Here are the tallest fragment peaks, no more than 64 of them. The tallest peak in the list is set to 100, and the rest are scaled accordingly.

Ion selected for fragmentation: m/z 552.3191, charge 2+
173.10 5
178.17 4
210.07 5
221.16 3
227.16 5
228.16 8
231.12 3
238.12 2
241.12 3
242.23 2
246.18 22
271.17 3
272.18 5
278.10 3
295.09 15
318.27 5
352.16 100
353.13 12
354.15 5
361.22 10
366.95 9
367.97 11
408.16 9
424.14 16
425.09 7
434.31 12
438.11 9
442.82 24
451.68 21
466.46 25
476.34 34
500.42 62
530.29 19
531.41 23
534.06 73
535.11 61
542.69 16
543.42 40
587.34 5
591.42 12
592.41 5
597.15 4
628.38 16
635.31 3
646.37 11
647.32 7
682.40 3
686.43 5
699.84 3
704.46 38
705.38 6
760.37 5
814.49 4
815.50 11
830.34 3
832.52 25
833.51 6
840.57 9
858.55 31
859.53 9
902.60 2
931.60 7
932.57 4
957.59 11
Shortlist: {"TAVKLDTEVK": "99%"}
Molecular formula: C48H86N12O17 | Calculated mass: 1102.6234 Da | Precursor mass error: +0.2 ppm | Share of listed intensity explained: 36% | Cleavages seen: 7 of 9 | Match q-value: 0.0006 | Protein: SWI/SNF global transcription activator complex subunit SWP82 (SWP82, P43554) | Observed mass: 1102.624 Da | Residues whose order the peaks leave open: T1-A2, T7-E8
Fragment ions: 173.10 -> b2, 228.16 -> y2-18, 246.18 -> y2, 272.18 -> b3, 466.46 -> y8^2, 476.34 -> y4, 543.42 -> precursor-18^2, 591.42 -> y5, 592.41 -> y5 iso1, 628.38 -> b6, 686.43 -> y6-18, 704.46 -> y6, 705.38 -> y6 iso1, 814.49 -> y7-18, 815.50 -> y7-17, 832.52 -> y7, 833.51 -> y7 iso1, 840.57 -> b8-18, 858.55 -> b8, 859.53 -> b8 iso1, 931.60 -> y8, 932.57 -> y8 iso1, 957.59 -> b9

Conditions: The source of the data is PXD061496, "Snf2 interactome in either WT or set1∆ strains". The sample under study is from Saccharomyces cerevisiae. Conditions of this sample: material: Snf2-GFP affinity purification; extract: GFP nanobody pull-down, in-gel trypsin digest. Protease used: trypsin. Spectra were acquired on Orbitrap Fusion. Expect fragment mass errors of up to 0.5 m/z.